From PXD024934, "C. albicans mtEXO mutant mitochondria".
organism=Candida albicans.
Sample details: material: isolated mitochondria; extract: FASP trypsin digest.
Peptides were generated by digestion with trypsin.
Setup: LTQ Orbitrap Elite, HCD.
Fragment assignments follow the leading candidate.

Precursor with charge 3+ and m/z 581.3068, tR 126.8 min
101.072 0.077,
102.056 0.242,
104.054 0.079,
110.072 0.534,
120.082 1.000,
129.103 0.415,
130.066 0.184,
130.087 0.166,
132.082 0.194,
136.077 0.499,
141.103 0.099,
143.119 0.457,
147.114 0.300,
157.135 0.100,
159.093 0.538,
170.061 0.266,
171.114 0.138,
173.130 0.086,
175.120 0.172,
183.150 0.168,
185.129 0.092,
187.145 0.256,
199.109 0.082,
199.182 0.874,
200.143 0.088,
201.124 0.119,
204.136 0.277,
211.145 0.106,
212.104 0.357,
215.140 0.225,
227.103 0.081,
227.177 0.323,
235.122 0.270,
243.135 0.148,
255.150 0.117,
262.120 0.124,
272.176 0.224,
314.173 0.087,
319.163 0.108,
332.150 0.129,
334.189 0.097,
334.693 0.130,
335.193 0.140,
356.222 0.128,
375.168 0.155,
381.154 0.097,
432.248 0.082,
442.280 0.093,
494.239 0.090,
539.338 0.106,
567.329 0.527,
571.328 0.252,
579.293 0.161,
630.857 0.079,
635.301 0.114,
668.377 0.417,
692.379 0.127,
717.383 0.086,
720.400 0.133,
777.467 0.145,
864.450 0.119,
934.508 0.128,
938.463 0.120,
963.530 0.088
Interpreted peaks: {"147.11": "y1 +K", "204.14": "y2 +G", "319.16": "y3 +D", "432.25": "y4 +L", "717.38": "y7 +GEV", "864.45": "y8 +F", "963.53": "y9 +V", "129.10": "y1-H2O", "130.09": "y1-NH3", "272.18": "a2", "381.15": "DGAH internal", "102.06": "Imm-E", "110.07": "Imm-H", "120.08": "Imm-F", "159.09": "Imm-W"}
Best hit: WLDGAHVVFGEVLDGK [0.90]
Mods: none
Theoretical neutral mass: 1740.8835 Da
Mass error: +8.6 ppm
Bonds covered: 7 of 15
Protein's organism: Candida albicans